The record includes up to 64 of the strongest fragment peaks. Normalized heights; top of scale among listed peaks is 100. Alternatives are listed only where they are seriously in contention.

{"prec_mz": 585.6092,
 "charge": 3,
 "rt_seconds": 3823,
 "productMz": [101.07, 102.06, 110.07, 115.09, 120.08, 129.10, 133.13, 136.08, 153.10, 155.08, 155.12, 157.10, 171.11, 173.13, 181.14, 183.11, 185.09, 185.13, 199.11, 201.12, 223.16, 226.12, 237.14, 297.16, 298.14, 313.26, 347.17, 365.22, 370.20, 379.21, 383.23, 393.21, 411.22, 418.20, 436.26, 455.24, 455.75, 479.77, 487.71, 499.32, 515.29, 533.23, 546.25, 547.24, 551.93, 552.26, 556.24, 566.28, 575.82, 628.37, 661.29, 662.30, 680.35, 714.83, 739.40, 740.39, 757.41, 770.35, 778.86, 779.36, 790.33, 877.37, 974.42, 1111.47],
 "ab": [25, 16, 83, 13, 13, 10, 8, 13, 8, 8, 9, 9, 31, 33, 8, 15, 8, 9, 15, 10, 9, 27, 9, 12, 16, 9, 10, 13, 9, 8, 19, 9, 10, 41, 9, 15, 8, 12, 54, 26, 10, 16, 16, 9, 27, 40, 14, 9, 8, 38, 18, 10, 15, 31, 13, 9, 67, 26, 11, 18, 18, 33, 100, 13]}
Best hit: TPQAFVHPSEQDGERG - secure, 99%
Mods: none
Formula: C74H111N23O27
Calculated monoisotopic mass: 1753.8020 Da
Mass error: +2.2 ppm
Share of listed intensity explained: 61%
From protein: tRNA (guanine(6)-N(2))-methyltransferase THUMP3 (THUMPD3, Q9BV44)
Organism: Homo sapiens
Order taken from the database: A4-V6, G13-G16
Peak labels:
mz,ion
418.20,y4
533.23,y5
661.29,y6
790.33,y7
877.37,y8
974.42,y9
487.71,y9 2+
1111.47,y10
556.24,y10 2+
714.83,y13 2+
778.86,y14 2+
551.93,y15 3+
199.11,b2
547.24,y10-H2O 2+
770.35,y14-NH3 2+
171.11,a2
157.10,PS-CO internal
185.09,PS internal
226.12,PQ internal
237.14,VH internal
297.16,PQA internal
347.17,QAF internal
455.24,AFVH internal
680.35,PQAFVH internal
101.07,Imm-Q
102.06,Imm-E
110.07,Imm-H
120.08,Imm-F
552.26,y15 3+ isotope
779.36,y14 2+ isotope

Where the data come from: Organism of origin: Homo sapiens. Conditions of this sample: material: cultured cells; method: SILAC triplex (light, medium, heavy), Q Exactive HCD DDA; mixed cell types: embryonic stem cells, embryonic stem cell-derived MSC, bone marrow-derived MSC; extract: cytosolic protein fraction; fraction: 3. Ions fragmented via HCD.